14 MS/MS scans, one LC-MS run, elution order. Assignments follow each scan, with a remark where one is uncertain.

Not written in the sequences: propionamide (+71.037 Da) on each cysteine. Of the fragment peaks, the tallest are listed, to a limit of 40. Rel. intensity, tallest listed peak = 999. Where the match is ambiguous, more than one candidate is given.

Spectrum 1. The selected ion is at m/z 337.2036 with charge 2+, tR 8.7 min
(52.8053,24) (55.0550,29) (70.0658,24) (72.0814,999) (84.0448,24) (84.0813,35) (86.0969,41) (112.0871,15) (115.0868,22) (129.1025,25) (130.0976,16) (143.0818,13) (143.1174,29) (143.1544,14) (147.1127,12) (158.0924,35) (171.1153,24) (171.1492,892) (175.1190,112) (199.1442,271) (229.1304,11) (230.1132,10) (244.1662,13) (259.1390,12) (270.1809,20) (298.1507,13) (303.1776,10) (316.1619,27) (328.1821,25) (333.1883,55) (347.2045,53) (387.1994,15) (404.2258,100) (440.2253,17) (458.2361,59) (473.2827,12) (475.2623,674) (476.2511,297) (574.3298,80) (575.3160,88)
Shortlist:
1. VVAAGTR (firm, 99%)
Peak assignments: y1 (175.1190); y3 (333.1883); y4 (404.2258); y5 (475.2623); y6 (574.3298); b2 (199.1442); b3 (270.1809); y1-NH3 (158.0924); y2-NH3 (259.1390); y3-NH3 (316.1619); y4-NH3 (387.1994); y5-NH3 (458.2361); y5-H2O++ (229.1304); a2 (171.1492); int. AA-CO (115.0868); int. AA (143.0818); int. AGT (230.1132); immonium V (72.0814); immonium R-NH3 (112.0871)

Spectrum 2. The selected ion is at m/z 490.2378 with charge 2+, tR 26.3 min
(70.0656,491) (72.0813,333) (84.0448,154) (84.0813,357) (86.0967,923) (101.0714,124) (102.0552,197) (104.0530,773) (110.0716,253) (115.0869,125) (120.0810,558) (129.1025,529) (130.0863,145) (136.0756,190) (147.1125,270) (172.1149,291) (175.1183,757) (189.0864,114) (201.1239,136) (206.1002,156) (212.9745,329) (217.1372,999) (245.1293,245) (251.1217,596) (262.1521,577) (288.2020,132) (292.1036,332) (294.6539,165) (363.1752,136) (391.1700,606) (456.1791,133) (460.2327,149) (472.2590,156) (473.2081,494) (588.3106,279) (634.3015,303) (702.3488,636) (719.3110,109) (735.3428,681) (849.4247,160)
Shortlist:
1. MLTSSPGMR (firm, 98%)
Peak assignments: y1 (175.1183); y3 (363.1752); y4 (460.2327); y6 (634.3015); y7 (735.3428); b2 (245.1293); a2 (217.1372); immonium P (70.0656); immonium L/I (86.0967); immonium M (104.0530)

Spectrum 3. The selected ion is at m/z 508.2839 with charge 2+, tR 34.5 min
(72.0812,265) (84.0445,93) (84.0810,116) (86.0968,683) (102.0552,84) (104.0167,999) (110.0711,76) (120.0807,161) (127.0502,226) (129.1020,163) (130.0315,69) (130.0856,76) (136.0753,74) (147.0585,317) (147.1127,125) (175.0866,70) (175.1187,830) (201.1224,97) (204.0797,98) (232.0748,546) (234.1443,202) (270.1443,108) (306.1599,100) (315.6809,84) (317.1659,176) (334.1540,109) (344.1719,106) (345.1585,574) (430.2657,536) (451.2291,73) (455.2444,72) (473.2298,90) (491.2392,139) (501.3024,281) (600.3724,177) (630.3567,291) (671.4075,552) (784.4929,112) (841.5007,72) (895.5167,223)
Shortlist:
1. CGIAVAPVSK (firm, 99%)
Peak assignments: y1 (147.1127); y2 (234.1443); y4 (430.2657); y5 (501.3024); y6 (600.3724); y7 (671.4075); y8 (784.4929); b2 (232.0748); b3 (345.1585); y1-H2O (129.1020); y1-NH3 (130.0856); a1 (147.0585); a2 (204.0797); a3 (317.1659); immonium V (72.0812); immonium K-NH3 (84.0810); immonium L/I (86.0968)

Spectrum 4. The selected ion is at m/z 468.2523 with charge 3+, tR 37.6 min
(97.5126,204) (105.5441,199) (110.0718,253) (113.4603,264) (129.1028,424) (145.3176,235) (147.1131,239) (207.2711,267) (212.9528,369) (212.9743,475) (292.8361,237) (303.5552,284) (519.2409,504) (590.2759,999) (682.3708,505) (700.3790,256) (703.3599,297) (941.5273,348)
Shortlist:
1. KEVELTLAGDEAK (good, 90%)
Peak assignments: y1 (147.1131); y5 (519.2409); y6 (590.2759); y7 (703.3599); b6 (700.3790); b9 (941.5273); y1-H2O (129.1028); b6-H2O (682.3708)

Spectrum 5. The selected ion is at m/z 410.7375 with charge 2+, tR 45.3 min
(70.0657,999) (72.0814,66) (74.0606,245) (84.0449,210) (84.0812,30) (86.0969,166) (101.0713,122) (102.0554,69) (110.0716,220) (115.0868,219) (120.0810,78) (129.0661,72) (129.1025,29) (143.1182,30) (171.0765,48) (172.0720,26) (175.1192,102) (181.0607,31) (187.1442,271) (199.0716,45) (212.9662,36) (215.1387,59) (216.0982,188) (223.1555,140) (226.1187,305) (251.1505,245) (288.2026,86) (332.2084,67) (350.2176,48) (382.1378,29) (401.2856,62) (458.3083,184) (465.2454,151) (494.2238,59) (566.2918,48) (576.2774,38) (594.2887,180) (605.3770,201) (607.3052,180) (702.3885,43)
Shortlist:
1. TNFGILR (firm, 99%)
Peak assignments: y1 (175.1192); y2 (288.2026); y3 (401.2856); y4 (458.3083); y5 (605.3770); b2 (216.0982); y6-NH3 (702.3885); b2-NH3 (199.0716); a1 (74.0606); immonium L/I (86.0969); immonium F (120.0810)

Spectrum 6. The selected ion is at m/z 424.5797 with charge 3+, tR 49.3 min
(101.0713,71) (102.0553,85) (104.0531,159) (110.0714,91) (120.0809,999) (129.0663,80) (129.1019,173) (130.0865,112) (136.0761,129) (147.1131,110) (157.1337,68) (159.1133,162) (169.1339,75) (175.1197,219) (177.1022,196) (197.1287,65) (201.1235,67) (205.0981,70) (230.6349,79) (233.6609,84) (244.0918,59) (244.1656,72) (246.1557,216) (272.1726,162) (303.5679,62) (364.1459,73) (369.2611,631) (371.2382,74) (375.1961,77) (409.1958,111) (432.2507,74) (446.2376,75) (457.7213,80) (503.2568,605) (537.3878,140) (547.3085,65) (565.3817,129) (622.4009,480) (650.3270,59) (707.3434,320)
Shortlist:
1. RLVPVGFGAEAR (firm, 99%)
Peak assignments: y1 (175.1197); y2 (246.1557); y3 (375.1961); y4 (446.2376); y5 (503.2568); y6 (650.3270); y7 (707.3434); b3 (369.2611); b4++ (233.6609); b5 (565.3817); b6 (622.4009); a5 (537.3878); int. GA-CO (101.0713); int. GA (129.0663); int. VP-CO (169.1339); int. GF-CO (177.1022); int. VP (197.1287); int. GF (205.0981); immonium E (102.0553); immonium F (120.0809)

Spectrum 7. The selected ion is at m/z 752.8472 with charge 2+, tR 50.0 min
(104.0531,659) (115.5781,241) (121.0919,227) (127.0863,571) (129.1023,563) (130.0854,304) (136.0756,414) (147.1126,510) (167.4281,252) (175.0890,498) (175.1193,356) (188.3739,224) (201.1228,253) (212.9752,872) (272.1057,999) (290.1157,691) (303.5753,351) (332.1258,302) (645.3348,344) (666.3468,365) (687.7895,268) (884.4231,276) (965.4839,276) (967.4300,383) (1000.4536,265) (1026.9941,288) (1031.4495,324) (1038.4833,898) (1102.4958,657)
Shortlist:
1. ASMIAM[Oxidation]M[Oxidation]AGSDFIK (good, 90%)
Peak assignments: y1 (147.1126); y6 (666.3468); y8 (884.4231); y9 (1031.4495); y10 (1102.4958); b3 (290.1157); y1-H2O (129.1023); y1-NH3 (130.0854); b3-H2O (272.1057); immonium M (104.0531)

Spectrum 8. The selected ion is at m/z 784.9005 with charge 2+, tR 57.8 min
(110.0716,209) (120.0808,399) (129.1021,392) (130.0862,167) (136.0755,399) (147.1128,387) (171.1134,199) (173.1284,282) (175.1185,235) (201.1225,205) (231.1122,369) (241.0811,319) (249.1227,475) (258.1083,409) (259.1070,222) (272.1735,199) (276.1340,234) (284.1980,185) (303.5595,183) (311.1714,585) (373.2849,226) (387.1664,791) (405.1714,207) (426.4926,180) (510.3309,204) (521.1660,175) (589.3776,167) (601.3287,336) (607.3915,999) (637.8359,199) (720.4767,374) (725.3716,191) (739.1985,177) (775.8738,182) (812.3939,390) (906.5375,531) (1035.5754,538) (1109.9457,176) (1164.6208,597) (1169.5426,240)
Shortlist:
1. EFQEEGELPHLLK (firm, 99%)
Peak assignments: y1 (147.1128); y3 (373.2849); y4 (510.3309); y5 (607.3915); y6 (720.4767); y8 (906.5375); y9 (1035.5754); y10 (1164.6208); b3 (405.1714); y1-H2O (129.1021); y1-NH3 (130.0862); y11-H2O++ (637.8359); b2-H2O (259.1070); b3-H2O (387.1664); a2 (249.1227); int. QE (258.1083); int. FQ (276.1340); immonium H (110.0716); immonium F (120.0808)

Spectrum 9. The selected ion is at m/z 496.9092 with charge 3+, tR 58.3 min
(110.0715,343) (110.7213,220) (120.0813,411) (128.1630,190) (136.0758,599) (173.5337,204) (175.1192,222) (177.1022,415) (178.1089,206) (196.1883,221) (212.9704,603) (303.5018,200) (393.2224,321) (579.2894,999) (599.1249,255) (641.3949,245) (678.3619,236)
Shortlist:
1. YLGYANEVGEAFR (good, 90%)
Peak assignments: y1 (175.1192); y3 (393.2224); y5 (579.2894); y6 (678.3619); immonium F (120.0813); immonium Y (136.0758)

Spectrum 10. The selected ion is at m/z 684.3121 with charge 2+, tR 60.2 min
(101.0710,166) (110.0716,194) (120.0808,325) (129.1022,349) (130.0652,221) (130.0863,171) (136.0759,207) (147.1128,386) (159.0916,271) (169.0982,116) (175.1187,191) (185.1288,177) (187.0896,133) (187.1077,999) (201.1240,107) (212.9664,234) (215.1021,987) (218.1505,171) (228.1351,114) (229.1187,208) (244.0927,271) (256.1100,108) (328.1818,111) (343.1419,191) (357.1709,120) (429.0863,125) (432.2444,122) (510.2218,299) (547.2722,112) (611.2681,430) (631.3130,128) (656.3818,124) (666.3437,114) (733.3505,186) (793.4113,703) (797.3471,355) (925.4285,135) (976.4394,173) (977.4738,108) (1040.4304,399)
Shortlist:
1. DVLDQWTSM[Oxidation]EK (firm, 99%)
Peak assignments: y1 (147.1128); y4 (510.2218); y5 (611.2681); y6 (797.3471); y8 (1040.4304); b2 (215.1021); b3 (328.1818); y1-H2O (129.1022); y1-NH3 (130.0863); y5-CH4SO (547.2722); y6-CH4SO (733.3505); y8-CH4SO (976.4394); a2 (187.1077); int. LD-CO (201.1240); int. LD (229.1187); int. DQ (244.0927); immonium Q (101.0710); immonium W (159.0916)

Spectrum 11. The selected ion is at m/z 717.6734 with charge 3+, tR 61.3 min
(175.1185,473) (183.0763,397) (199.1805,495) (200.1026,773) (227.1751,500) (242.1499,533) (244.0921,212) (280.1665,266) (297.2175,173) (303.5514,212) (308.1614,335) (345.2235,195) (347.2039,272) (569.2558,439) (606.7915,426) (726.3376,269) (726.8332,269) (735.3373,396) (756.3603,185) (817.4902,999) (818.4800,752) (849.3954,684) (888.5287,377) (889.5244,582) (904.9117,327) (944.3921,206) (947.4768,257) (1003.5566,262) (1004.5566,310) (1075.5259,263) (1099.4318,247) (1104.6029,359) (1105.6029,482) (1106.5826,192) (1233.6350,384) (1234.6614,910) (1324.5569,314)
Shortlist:
1. [Gln->pyro-Glu]-QTLQDIEQHQEEACVIGR (good, 90%)
Peak assignments: y1 (175.1185); y3 (345.2235); y9 (1075.5259); y10++ (606.7915); y12++ (735.3373); y14++ (849.3954); b5 (569.2558); y12-H2O++ (726.3376); y12-NH3++ (726.8332); y15-NH3++ (904.9117); b3-H2O (308.1614)

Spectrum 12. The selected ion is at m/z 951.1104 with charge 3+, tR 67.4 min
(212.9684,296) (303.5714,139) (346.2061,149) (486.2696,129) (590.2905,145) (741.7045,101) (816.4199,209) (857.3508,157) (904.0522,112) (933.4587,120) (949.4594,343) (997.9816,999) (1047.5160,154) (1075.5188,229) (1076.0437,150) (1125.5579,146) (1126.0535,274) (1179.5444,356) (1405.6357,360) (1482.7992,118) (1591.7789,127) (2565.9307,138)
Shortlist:
1. GGMDYAYVPPPGLQPEPGYGYAPNQGR (tentative, 60%)
Peak assignments: y11 (1179.5444); y13 (1405.6357); y18++ (949.4594); y19++ (997.9816); y20++ (1047.5160); b8 (857.3508)

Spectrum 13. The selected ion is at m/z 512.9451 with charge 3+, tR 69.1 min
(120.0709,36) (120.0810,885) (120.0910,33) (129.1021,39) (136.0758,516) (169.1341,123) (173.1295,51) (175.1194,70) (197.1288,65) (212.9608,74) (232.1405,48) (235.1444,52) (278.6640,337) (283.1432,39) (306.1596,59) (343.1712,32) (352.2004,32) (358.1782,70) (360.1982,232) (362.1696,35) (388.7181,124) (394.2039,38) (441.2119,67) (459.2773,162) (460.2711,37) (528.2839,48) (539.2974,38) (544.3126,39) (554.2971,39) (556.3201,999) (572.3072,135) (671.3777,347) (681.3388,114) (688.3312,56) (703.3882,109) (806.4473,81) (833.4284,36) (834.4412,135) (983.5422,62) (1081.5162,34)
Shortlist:
1. PPYTIVYFPVQGR (firm, 99%)
Peak assignments: y1 (175.1194); y2 (232.1405); y3 (360.1982); y5 (556.3201); y5++ (278.6640); y6 (703.3882); y6++ (352.2004); b3 (358.1782); b5 (572.3072); b6 (671.3777); b7 (834.4412); y3-NH3 (343.1712); y5-NH3 (539.2974); b4-H2O (441.2119); b5-H2O (554.2971); a5 (544.3126); a7 (806.4473); int. PV-CO (169.1341); int. PV (197.1288); int. PYT (362.1696); immonium F (120.0810); immonium Y (136.0758)

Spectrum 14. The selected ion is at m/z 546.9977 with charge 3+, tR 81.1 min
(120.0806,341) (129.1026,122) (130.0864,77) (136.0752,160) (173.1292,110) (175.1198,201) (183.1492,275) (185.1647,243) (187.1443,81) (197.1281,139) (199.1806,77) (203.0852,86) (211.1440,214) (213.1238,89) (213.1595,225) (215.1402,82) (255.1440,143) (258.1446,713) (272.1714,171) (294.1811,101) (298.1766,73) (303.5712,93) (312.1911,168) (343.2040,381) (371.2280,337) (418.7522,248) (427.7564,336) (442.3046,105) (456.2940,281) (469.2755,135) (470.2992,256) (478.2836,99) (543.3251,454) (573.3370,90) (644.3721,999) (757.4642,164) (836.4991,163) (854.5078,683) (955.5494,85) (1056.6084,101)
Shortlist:
1. SGLLVLTTPLTSLAPR (firm, 99%)
Peak assignments: y1 (175.1198); y2 (272.1714); y3 (343.2040); y4 (456.2940); y5 (543.3251); y6 (644.3721); y7 (757.4642); y8 (854.5078); y8++ (427.7564); y9 (955.5494); y9++ (478.2836); y10 (1056.6084); b3 (258.1446); b4 (371.2280); b5 (470.2992); y2-NH3 (255.1440); y8-H2O (836.4991); y8-H2O++ (418.7522); y9-H2O++ (469.2755); a5 (442.3046); int. PL-CO (183.1492); int. LV-CO (185.1647); int. LT-CO (187.1443); int. LT-H2O (197.1281); int. PL (211.1440); int. LV (213.1595); int. LT (215.1402); int. TPL-H2O (294.1811); int. TPL (312.1911)

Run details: The biological source of the sample is Bos taurus. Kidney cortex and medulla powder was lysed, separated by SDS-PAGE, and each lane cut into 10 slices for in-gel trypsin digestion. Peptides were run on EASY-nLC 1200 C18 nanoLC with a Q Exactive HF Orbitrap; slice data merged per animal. Recorded for this sample: strain: German Holstein; material: kidney cortex and medulla; medium: total mixed ration, 15% crude protein. The digest was prepared with trypsin. Data acquired on Q Exactive HF.